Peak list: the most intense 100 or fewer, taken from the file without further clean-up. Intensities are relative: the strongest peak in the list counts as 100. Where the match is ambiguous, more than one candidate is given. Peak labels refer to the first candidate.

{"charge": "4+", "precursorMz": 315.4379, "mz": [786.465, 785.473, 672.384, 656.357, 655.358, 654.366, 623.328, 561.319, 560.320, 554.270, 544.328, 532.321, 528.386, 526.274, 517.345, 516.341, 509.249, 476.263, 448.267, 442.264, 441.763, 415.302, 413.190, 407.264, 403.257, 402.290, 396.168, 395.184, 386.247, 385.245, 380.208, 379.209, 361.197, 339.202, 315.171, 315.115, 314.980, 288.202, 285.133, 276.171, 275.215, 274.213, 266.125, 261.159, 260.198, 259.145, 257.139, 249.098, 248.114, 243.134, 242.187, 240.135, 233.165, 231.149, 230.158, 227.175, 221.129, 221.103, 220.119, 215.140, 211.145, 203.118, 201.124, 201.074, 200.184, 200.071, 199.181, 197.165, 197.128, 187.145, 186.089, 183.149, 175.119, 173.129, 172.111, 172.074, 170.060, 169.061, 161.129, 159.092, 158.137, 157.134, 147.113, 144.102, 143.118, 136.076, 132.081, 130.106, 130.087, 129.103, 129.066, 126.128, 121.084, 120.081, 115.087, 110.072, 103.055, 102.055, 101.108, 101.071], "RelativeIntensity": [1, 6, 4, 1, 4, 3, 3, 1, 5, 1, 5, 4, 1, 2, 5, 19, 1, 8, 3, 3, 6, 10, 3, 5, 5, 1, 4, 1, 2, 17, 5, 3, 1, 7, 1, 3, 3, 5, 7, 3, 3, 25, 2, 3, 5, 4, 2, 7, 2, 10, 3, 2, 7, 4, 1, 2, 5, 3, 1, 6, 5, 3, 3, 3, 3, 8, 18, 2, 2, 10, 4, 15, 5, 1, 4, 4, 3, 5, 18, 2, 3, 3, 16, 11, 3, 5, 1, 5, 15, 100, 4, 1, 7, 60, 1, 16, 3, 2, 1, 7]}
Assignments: 147.113 -> y1 +K, 260.198 -> y2 +L, 407.264 -> y3 +F, 544.328 -> y4 +H, 672.384 -> y5 +Q, 785.473 -> y6 +L, 441.763 -> y7^2+ +P, 129.103 -> y1-H2O, 130.087 -> y1-NH3, 242.187 -> y2-H2O, 655.358 -> y5-NH3, 221.129 -> a2, 339.202 -> int(PLQ), 379.209 -> int(LQH), 476.263 -> int(PLQH), 623.328 -> int(PLQHF), 101.071 -> immonium Q, 101.108 -> immonium K, 110.072 -> immonium H, 120.081 -> immonium F, 121.084 -> immonium F 13C, 130.106 -> y1-H2O 13C, 442.264 -> y7^2+ 13C, 656.357 -> y5-NH3 13C
What it could be:
1) TFKPLQHFLK, 99%
Modifications: none; Chemical formula: C62H95N15O13; Monoisotopic mass: 1257.7234 Da; Precursor mass error: -0.7 ppm; Intensity explained: 45%; Bonds covered: 7 of 9; Protein match: MMS19 nucleotide excision repair protein (NCU00964, Q7SGF8); Protein positions: 629-638; Organism: Neurospora crassa; Precursor neutral mass: 1257.722 Da; Residues the ladder does not order: T1-K3

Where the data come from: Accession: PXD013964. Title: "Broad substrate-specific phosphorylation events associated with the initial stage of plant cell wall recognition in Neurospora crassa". Species of origin: Neurospora crassa. Conditions of this sample: strain: FGSC 2489; genotype: wild type; medium: Vogel's salts, pre-grown on 2% sucrose; treatment: D-galacturonic acid + L-rhamnose; dose: 1 mM each; time: 2 minute. Enzyme: trypsin. Acquisition was done on Q Exactive.